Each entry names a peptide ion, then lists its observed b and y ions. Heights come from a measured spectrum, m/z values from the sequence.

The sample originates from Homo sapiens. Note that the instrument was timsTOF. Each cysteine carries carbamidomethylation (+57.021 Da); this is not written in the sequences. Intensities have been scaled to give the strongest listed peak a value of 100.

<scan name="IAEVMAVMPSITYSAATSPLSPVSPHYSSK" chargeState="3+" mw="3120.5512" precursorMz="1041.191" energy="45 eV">
<masses>314.171 413.239 615.317 714.385 718.352 845.426 904.452 1139.073 1204.594 1289.646 1628.828</masses>
<heights>81.8 77.7 41.3 100.0 66.9 32.2 72.7 52.1 87.6 33.9 57.9</heights>
<assignment>"b3" "b4" "b6" "b7" "y6" "b8" "y8" "y22^2" "y23^2" "y25^2" "y16"</assignment>
</scan>

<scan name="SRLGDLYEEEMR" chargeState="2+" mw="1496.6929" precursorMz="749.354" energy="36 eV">
<masses>306.159 435.202 529.273 564.245 642.357 934.463 969.435 1141.483 1192.548</masses>
<heights>68.9 77.3 43.7 26.0 65.5 37.0 100.0 60.5 68.9</heights>
<assignment>"y2" "y3" "b5" "y4" "b6" "b8" "y7" "y9" "b10"</assignment>
</scan>

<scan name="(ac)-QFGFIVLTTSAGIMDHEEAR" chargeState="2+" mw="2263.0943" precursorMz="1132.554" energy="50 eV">
<masses>318.145 375.166 504.241 522.235 635.319 641.300 734.387 756.327 847.471 887.368 948.519 1049.567 1057.473 1128.510 1136.599 1215.542 1316.590 1417.638 1530.722</masses>
<heights>47.9 41.0 54.7 28.2 74.4 45.3 100.0 70.9 62.4 27.3 36.7 39.3 53.0 42.7 53.9 37.6 49.6 33.3 69.2</heights>
<assignment>"b2" "b3" "y4" "b4" "b5" "y5" "b6" "y6" "b7" "y7" "b8" "b9" "y9" "y10" "b10" "y11" "y12" "y13" "y14"</assignment>
</scan>

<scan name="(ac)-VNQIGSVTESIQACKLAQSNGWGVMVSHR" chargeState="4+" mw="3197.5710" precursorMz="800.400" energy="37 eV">
<masses>312.178 315.163 364.697 393.208 399.210 498.278 514.758 554.293 571.780 629.319 679.325 728.387 740.394 771.386 785.409 829.414 915.449 971.488 1028.509 1057.516 1142.552 1236.103 1428.680</masses>
<heights>73.3 57.6 67.6 55.7 21.9 44.8 59.5 29.5 45.7 97.6 36.7 34.8 32.9 54.3 49.0 25.2 100.0 55.7 27.1 20.0 33.8 35.7 28.6</heights>
<assignment>"y2" "y5^2" "y6^2" "y7^2" "y3" "y4" "y9^2" "b5" "y10^2" "y5" "y12^2" "y6" "b7" "y14^2" "y7" "b15^2" "y16^2" "y8" "y9" "b10" "y10" "b23^2" "y13"</assignment>
</scan>

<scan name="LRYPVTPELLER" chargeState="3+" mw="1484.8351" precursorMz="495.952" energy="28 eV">
<masses>270.192 304.162 365.716 378.716 417.246 433.256 530.309 530.330 629.377 659.372 730.425 756.425 857.473 956.520</masses>
<heights>12.7 19.2 29.1 66.6 41.8 62.3 19.5 30.4 20.5 59.5 47.1 100.0 32.4 11.6</heights>
<assignment>"b2" "y2" "b6^2" "y6^2" "y3" "b3" "b4" "y4" "b5" "y5" "b6" "y6" "y7" "b8"</assignment>
</scan>

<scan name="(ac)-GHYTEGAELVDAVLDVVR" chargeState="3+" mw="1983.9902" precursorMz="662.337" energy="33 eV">
<masses>373.256 400.162 488.283 550.256 601.367 607.770 687.273 700.435 758.310 771.472 793.425 886.499 887.353 1000.437</masses>
<heights>62.8 45.0 37.9 31.4 100.0 95.0 44.3 23.6 34.3 79.3 27.9 22.9 26.4 53.6</heights>
<assignment>"y3" "b3" "y4" "b10^2" "y5" "b11^2" "b6" "y6" "b7" "y7" "y15^2" "y8" "b8" "b9"</assignment>
</scan>

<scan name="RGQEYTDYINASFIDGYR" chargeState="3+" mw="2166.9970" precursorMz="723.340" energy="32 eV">
<masses>368.175 395.204 471.231 507.220 510.231 563.762 620.783 623.315 634.294 656.302 699.818 717.338 735.342 770.383 850.369 857.415 928.452 1013.432 1042.495 1126.516 1155.579 1240.559 1433.670 1545.697</masses>
<heights>35.8 52.1 37.6 67.3 66.1 37.6 88.5 86.7 47.9 78.8 47.3 97.6 17.6 100.0 55.8 43.0 40.0 61.8 49.1 29.1 17.6 35.2 53.3 29.7</heights>
<assignment>"b6^2" "y3" "b4" "b8^2" "y4" "b9^2" "b10^2" "y5" "b5" "b11^2" "b12^2" "y12^2" "b6" "y6" "b7" "y7" "y8" "b8" "y9" "b9" "y10" "b10" "y12" "b13"</assignment>
</scan>

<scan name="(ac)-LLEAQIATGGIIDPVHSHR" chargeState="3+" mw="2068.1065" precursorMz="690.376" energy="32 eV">
<masses>269.186 312.178 398.229 399.210 469.266 480.754 536.269 565.807 594.318 597.324 644.841 680.360 710.408 732.390 736.902 781.445 800.931 836.450 847.417 879.475 900.971 948.005 957.513 960.501 1187.628 1337.731</masses>
<heights>55.6 68.7 50.3 65.7 29.0 18.3 78.1 80.5 64.5 82.9 65.7 47.9 40.8 43.8 54.4 45.0 52.1 76.9 34.3 56.2 50.9 49.1 100.0 24.9 63.3 16.6</heights>
<assignment>"b2" "y2" "b3" "y3" "b4" "y8^2" "y4" "y10^2" "y11^2" "b5" "y12^2" "y13^2" "b6" "y6" "y14^2" "b7" "y15^2" "y16^2" "y7" "b17^2" "y17^2" "b18^2" "y18^2" "y8" "y11" "b13"</assignment>
</scan>